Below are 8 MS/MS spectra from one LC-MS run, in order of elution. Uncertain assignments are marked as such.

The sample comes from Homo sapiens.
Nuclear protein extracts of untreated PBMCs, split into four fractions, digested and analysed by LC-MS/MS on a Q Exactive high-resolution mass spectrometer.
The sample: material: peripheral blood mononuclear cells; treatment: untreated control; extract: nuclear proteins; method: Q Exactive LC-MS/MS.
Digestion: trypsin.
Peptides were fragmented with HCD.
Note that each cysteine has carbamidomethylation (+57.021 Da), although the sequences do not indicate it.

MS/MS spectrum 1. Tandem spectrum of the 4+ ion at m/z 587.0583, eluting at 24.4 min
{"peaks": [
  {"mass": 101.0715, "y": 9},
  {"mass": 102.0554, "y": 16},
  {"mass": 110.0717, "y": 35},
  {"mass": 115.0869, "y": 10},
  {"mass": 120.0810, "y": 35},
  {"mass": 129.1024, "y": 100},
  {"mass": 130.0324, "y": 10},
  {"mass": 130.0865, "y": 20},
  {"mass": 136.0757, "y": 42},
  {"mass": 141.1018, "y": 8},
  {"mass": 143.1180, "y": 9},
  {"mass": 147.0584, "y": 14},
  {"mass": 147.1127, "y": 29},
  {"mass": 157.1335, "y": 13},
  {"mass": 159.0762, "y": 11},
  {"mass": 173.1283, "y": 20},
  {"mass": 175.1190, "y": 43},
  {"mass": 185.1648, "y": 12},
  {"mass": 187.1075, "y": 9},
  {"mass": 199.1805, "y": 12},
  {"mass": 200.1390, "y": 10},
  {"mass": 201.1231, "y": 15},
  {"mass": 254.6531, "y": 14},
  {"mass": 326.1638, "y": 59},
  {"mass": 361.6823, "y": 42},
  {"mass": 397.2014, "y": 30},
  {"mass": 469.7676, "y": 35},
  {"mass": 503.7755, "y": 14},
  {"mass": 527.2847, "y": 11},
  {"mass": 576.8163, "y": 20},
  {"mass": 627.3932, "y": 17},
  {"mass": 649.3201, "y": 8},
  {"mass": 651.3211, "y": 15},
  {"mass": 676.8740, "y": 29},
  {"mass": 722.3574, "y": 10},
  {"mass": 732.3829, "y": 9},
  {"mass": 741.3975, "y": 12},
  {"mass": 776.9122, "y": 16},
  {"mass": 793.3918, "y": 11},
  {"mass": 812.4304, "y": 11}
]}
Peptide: LREHDAAAESLVDQSAALHRR
ID confidence: 0.90
PTMs: none; Theoretical neutral mass: 2344.1996 Da; Mass error: +1.9 ppm; Residues whose order the peaks leave open: L1-D5, S10-L11, Q14-R20
Assigned peaks: Imm-Q 101.0715, Imm-E 102.0554, Imm-H 110.0717, internal-SA 159.0762, internal-SL-CO 173.1283, y1 175.1190, internal-SL 201.1231, b5++ 326.1638, b6++ 361.6823, b7++ 397.2014, y8++ 469.7676, y9++ 527.2847, y10++ 576.8163, b5 651.3211, y12++ 676.8740, b6 722.3574, y13-H2O++ 732.3829, y13++ 741.3975, y14++ 776.9122, b7 793.3918, y15++ 812.4304

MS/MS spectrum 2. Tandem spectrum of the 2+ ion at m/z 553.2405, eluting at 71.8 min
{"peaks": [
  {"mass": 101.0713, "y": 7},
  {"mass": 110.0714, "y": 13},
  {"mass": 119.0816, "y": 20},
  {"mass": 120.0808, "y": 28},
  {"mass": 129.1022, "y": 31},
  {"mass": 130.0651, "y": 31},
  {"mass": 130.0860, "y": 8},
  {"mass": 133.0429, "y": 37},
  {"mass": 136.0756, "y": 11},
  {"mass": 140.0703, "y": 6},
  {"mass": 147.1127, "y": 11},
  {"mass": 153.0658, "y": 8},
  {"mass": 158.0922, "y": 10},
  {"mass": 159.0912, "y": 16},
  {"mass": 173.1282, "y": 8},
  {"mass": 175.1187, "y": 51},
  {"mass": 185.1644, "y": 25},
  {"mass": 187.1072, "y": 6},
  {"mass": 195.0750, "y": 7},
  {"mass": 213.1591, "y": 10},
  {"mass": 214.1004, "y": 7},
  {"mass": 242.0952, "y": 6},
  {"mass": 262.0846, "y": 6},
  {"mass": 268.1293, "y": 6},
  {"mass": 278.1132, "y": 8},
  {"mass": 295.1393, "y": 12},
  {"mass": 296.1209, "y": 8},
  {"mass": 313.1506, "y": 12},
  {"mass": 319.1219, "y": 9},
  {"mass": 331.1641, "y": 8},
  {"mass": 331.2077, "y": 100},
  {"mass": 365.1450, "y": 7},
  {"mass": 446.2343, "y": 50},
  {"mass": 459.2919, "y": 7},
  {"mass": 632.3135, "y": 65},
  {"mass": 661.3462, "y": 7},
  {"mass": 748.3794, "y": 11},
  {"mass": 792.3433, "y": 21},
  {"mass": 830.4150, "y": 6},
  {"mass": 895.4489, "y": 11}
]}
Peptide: (-17.03)-QTTCWDGVR
ID confidence: 0.99
PTMs: cyclisation to pyroglutamate on the N-terminus; Theoretical neutral mass: 1104.4658 Da; Mass error: +0.5 ppm; Residues whose order the peaks leave open: Q1-T3, G7-V8
Assigned peaks: Imm-Q 101.0713, Imm-C(cam) 133.0429, y1-NH3 158.0922, Imm-W 159.0912, y1 175.1187, b2-H2O 195.0750, internal-TC 262.0846, b3-H2O 296.1209, y3 331.2077, y4 446.2343, y5 632.3135, y6 792.3433

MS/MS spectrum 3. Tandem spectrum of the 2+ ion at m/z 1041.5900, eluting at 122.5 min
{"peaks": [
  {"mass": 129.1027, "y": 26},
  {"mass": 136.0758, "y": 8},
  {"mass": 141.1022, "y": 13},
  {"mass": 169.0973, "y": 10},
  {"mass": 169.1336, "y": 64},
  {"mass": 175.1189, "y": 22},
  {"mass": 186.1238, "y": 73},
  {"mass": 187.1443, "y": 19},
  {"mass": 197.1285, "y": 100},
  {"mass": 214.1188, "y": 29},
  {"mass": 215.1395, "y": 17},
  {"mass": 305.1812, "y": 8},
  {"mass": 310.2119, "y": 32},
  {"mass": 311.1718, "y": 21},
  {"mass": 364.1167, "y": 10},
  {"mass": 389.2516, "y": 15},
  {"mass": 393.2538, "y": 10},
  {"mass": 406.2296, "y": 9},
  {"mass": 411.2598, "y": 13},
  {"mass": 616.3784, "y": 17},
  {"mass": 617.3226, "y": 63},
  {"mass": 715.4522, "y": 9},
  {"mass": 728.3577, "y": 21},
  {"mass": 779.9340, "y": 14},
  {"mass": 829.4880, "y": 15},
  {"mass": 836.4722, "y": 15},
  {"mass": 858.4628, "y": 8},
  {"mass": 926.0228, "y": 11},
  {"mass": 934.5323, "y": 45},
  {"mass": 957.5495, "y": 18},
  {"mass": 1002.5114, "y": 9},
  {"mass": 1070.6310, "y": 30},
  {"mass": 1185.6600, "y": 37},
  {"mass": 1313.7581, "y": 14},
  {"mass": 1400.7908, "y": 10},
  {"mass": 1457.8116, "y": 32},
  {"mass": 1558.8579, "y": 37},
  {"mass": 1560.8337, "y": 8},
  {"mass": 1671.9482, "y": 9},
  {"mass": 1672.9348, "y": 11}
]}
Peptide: NVPVITGSKDLQNVNITLR with an M+1 precursor
ID confidence: 0.90
PTMs: none; Theoretical neutral mass: 2080.1641 Da; Residues whose order the peaks leave open: N1-V2, N15-I16, T17-L18
Assigned peaks: internal-VP-CO 169.1336, y1 175.1189, a2 186.1238, internal-IT-CO 187.1443, internal-VP 197.1285, b2 214.1188, internal-IT 215.1395, internal-PVI 310.2119, b3 311.1718, y3 389.2516, internal-PVIT 411.2598, y5 616.3784, y6 715.4522, y14++ 779.9340, y7 829.4880, y15++ 836.4722, y17-NH3++ 926.0228, y17++ 934.5323, y8 957.5495, y9 1070.6310, y10 1185.6600, y11 1313.7581, y12 1400.7908, y13 1457.8116, y14 1558.8579, y15 1671.9482

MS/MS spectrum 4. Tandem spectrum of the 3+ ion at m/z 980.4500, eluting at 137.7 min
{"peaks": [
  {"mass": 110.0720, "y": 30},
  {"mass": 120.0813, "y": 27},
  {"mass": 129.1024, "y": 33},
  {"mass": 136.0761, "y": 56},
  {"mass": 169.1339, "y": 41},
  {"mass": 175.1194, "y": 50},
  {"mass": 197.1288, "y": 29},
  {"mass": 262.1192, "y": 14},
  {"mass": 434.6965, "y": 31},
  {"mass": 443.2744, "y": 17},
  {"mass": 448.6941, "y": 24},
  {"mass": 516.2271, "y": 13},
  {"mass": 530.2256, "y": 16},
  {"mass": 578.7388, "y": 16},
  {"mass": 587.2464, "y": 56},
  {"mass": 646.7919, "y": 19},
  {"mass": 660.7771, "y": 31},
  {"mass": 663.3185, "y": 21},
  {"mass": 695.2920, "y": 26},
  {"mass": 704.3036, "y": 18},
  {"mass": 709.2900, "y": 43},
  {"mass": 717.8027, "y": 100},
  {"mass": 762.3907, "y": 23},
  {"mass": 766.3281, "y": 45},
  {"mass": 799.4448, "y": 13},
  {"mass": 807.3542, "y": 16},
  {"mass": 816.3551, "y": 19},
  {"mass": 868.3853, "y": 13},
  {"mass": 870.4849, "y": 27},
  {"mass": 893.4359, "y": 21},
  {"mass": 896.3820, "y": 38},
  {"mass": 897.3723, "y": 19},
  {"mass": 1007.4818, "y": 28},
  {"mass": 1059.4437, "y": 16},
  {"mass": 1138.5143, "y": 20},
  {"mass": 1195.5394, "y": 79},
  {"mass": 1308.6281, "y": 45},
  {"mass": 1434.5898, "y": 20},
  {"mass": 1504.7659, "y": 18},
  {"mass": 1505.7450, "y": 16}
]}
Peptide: VCNDRNHYNFNPVIGMNMVCAGSLR with an M+1 precursor
ID confidence: 0.90
PTMs: only the fixed ones; Theoretical neutral mass: 2937.3255 Da; Residues whose order the peaks leave open: V1-H7, C20-L24
Assigned peaks: Imm-H 110.0720, Imm-F 120.0813, Imm-Y 136.0761, internal-PV-CO 169.1339, y1 175.1194, internal-PV 197.1288, internal-NF 262.1192, b7++ 448.6941, b8++ 530.2256, b9-NH3++ 578.7388, b9++ 587.2464, b10++ 660.7771, y6 663.3185, b11-NH3++ 709.2900, b11++ 717.8027, y7 762.3907, b12++ 766.3281, b13-NH3++ 807.3542, a7 868.3853, y8 893.4359, b7 896.3820, y9 1007.4818, b8 1059.4437, y10 1138.5143, y11 1195.5394, y12 1308.6281, b11 1434.5898

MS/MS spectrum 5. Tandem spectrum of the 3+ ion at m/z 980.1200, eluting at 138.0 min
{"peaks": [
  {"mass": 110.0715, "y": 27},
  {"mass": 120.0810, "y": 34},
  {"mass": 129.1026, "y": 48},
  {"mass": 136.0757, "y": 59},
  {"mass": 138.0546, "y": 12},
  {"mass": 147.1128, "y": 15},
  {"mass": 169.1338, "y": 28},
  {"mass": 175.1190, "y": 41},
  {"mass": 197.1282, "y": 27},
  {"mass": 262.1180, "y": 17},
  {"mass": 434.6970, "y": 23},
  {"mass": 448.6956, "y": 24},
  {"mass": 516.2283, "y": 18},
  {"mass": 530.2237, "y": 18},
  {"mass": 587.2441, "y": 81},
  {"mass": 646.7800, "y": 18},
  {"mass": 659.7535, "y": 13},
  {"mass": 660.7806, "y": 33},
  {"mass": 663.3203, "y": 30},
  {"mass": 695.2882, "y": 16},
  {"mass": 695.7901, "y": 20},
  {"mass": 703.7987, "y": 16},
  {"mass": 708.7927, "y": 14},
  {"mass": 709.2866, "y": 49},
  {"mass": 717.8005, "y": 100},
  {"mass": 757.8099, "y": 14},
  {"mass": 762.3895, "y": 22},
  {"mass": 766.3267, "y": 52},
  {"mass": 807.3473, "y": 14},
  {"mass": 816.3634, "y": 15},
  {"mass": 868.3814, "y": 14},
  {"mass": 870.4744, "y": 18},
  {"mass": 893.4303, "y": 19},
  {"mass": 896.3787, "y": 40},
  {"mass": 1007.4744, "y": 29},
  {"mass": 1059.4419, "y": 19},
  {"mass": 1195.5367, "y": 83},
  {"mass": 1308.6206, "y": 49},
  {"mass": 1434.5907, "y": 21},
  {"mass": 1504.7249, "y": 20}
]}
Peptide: VCNDRNHYNFNPVIGMNMVCAGSLR
ID confidence: 0.99
PTMs: only the fixed ones; Theoretical neutral mass: 2937.3255 Da; Mass error: +4.3 ppm; Residues whose order the peaks leave open: V1-H7, G15-M16, C20-L24
Assigned peaks: Imm-H 110.0715, Imm-F 120.0810, Imm-Y 136.0757, internal-PV-CO 169.1338, y1 175.1190, internal-PV 197.1282, internal-NF 262.1180, b7++ 448.6956, b8++ 530.2237, b9++ 587.2441, b10++ 660.7806, y6 663.3203, b11-H2O++ 708.7927, b11-NH3++ 709.2866, b11++ 717.8005, b12-NH3++ 757.8099, y7 762.3895, b12++ 766.3267, b13-NH3++ 807.3473, a7 868.3814, y8 893.4303, b7 896.3787, y9 1007.4744, b8 1059.4419, y11 1195.5367, y12 1308.6206, b11 1434.5907, y14 1504.7249

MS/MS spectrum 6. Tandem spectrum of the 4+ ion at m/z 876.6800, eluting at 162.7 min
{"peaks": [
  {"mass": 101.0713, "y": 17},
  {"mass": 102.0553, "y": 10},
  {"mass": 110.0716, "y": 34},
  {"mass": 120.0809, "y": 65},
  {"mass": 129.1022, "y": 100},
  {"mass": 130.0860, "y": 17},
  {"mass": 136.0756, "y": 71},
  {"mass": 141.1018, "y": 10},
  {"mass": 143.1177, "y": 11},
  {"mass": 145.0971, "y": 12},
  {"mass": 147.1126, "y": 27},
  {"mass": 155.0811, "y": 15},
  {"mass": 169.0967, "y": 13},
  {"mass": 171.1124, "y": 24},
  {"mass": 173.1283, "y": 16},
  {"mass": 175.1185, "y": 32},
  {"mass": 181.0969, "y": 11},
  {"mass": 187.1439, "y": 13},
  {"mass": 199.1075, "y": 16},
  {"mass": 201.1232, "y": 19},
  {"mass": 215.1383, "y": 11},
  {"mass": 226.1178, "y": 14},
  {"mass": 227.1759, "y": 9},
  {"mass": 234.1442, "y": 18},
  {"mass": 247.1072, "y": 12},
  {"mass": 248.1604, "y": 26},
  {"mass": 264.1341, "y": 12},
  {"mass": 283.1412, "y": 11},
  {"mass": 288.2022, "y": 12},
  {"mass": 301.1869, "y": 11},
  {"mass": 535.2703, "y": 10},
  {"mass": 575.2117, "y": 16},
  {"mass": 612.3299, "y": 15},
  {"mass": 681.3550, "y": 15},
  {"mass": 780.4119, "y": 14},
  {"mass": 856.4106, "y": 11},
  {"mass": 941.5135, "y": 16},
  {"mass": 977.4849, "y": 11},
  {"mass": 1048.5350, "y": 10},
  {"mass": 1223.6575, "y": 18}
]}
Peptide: QYPANQGQEVEYFVAGTHPYPPGPGVALTADTK with an M+1 precursor
ID confidence: 0.55
Lower-ranked matches: something unlisted, probability 0.45
Assigned peaks: a1 101.0713, Imm-E 102.0553, Imm-H 110.0716, Imm-F 120.0809, y1-H2O 129.1022, y1-NH3 130.0860, Imm-Y 136.0756, internal-PA-CO 141.1018, internal-VA-CO 143.1177, y1 147.1126, internal-PG 155.0811, internal-PA 169.0967, internal-VA 171.1124, internal-LT-CO 187.1439, internal-LT 215.1383, y2 248.1604, a2 264.1341, internal-PAN 283.1412, y5 535.2703, y13++ 612.3299, y21++ 1048.5350, y13 1223.6575

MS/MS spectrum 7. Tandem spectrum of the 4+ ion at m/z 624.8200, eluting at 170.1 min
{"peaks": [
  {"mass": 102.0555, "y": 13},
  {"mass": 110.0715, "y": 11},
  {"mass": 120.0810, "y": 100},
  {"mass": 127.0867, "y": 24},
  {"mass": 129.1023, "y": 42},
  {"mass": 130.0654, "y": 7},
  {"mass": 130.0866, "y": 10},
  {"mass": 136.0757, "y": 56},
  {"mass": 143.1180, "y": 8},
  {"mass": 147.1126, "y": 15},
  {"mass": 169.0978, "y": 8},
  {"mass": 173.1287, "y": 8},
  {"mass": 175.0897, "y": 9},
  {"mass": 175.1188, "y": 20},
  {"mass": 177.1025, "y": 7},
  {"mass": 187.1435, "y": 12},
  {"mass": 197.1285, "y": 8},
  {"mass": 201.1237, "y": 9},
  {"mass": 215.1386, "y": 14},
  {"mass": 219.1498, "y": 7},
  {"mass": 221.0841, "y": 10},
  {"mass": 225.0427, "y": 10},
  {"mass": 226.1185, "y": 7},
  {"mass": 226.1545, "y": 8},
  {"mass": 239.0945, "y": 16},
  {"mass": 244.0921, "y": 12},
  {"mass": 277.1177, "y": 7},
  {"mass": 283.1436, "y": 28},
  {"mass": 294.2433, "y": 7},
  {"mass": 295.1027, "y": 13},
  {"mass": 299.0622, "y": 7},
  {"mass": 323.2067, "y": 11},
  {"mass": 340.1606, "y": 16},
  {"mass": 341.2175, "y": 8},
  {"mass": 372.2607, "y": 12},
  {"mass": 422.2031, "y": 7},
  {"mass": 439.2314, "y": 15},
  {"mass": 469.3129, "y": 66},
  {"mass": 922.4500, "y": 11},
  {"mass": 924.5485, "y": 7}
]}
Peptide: YFPAGNVVNEGFFEENVLPPKK with an M+1 precursor
ID confidence: 0.50
Lower-ranked matches: YFPAGN(+0.98)VVNEGFFEENVLPPKK, probability 0.05; something unlisted, probability 0.45
Assigned peaks (first sequence): Imm-E 102.0555, Imm-F 120.0810, y1-H2O 129.1023, y1-NH3 130.0866, Imm-Y 136.0757, y1 147.1126, internal-PA 169.0978, internal-PAG 226.1185, internal-PK 226.1545, internal-NE 244.0921, internal-FE 277.1177, a2 283.1436, internal-PPK 323.2067, internal-PAGN 340.1606, y3 372.2607, internal-PAGNV 439.2314, y4 469.3129, y8 924.5485

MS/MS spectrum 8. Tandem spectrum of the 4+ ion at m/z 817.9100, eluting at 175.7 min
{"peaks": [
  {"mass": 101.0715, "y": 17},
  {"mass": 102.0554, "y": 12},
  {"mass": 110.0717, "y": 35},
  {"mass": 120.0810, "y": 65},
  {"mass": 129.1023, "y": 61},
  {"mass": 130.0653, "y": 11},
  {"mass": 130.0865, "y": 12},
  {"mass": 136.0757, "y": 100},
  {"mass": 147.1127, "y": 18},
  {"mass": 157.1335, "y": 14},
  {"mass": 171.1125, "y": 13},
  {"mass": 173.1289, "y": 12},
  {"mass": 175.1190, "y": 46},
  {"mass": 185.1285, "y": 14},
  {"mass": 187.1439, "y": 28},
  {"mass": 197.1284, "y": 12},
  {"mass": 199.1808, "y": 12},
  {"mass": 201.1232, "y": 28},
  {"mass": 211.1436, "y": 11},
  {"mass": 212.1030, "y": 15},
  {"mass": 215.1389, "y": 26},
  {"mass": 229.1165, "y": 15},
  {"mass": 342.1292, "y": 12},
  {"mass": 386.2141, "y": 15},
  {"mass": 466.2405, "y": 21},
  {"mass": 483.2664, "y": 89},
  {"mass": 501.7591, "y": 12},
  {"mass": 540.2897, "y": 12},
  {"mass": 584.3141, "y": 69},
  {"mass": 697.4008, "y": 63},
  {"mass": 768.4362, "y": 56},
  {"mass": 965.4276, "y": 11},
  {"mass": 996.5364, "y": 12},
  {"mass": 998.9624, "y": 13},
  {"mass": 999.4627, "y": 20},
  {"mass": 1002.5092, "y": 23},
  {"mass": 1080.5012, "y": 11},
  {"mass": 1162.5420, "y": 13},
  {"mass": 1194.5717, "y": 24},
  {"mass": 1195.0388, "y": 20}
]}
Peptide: KGTDDSM(+15.99)TLQSQKFQIGDYLDIAITPPNR
ID confidence: 0.90
PTMs: oxidation on M7; Theoretical neutral mass: 3267.6082 Da; Mass error: +0.8 ppm; Residues whose order the peaks leave open: K1-L9, Q10-D18, D21-I22, P27-N28
Assigned peaks: Imm-Q 101.0715, Imm-F 120.0810, Imm-Y 136.0757, internal-IA-CO 157.1335, internal-IG 171.1125, y1 175.1190, internal-IA 185.1285, internal-TL-CO 187.1439, internal-TL-H2O 197.1284, internal-LD-CO 201.1232, internal-PN 212.1030, internal-TL 215.1389, internal-LD 229.1165, y3 386.2141, y4-NH3 466.2405, y4 483.2664, y5 584.3141, y6 697.4008, y7 768.4362, b9 965.4276, y9 996.5364, b18++ 998.9624, b18++ isotope 999.4627, b19++ 1080.5012